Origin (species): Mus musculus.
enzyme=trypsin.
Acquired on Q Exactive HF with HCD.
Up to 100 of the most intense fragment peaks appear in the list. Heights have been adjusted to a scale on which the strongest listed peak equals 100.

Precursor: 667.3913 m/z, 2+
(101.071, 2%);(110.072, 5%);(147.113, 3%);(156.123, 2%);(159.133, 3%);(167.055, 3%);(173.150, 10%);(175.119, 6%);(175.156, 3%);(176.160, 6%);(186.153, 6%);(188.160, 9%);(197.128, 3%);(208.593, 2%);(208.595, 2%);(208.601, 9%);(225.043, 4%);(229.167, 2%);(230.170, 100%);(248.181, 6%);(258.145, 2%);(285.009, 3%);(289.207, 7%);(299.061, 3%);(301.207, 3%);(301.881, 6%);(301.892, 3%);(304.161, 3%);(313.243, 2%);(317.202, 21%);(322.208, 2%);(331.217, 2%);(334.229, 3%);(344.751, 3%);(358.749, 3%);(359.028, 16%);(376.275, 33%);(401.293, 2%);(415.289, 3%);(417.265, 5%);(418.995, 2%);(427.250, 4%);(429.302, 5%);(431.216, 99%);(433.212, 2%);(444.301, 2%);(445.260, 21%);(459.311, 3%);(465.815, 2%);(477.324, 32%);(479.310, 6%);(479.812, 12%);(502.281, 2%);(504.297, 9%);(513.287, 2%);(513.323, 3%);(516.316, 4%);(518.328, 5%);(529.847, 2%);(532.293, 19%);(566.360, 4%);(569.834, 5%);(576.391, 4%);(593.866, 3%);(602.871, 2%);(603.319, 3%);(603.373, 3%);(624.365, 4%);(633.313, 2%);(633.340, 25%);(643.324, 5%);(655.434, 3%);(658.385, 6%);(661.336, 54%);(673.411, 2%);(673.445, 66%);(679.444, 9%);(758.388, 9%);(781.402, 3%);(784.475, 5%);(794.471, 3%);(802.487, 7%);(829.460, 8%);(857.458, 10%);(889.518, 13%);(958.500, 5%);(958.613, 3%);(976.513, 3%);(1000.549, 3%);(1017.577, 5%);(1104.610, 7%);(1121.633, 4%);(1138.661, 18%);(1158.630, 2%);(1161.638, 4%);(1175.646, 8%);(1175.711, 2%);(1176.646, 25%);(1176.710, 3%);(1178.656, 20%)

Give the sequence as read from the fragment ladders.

Precursor m/z 667.3913 at 2+ works out to 1332.768 Da neutral mass.

y series, read from the C-terminus, beginning at water plus a proton (19.018):
y1 376.275: +357.257 = K(+229.16)
y2 477.324: +101.049 = T
y3 576.391: +99.067 = V
y4 673.445: +97.054 = P
y5 802.487: +129.042 = E
y6 889.518: +87.031 = S
y7 1017.577: +128.059 = Q
Last y -> MH+ (whole peptide): 316.20 = S with the terminal +229.16

Stepping through the b ions from the N-terminus, beginning from a proton (1.007):
b1 317.202: +316.195 = S with the terminal +229.16
b2 445.260: +128.058 = Q
b3 532.293: +87.033 = S
b4 661.336: +129.043 = E
b5 758.388: +97.052 = P
b6 857.458: +99.070 = V
b7 958.500: +101.042 = T
Remaining mass between the last b ion and MH+ - H2O: 357.26 = K(+229.16)

(+229.16)-SQSEPVTK(+229.16) matches; calculated mass 1332.765 Da.

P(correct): 0.99
Ion assignments: imm(Q) 101.071 | cleaved tag 230.170 | a1 289.207 | b1 317.202 | y1 376.275 | a2 417.265 | b2-H2O 427.250 | b2 445.260 | y2-H2O 459.311 | y2 477.324 | a3 504.297 | b3 532.293 | y3 576.391 | a4 633.340 | b4-H2O 643.324 | y4-H2O 655.434 | prec-H2O^2+ 658.385 | b4 661.336 | y4 673.445 | b5 758.388 | y5-H2O 784.475 | y5 802.487 | a6 829.460 | b6 857.458 | y6 889.518 | b7 958.500 | y7-NH3 1000.549 | y7 1017.577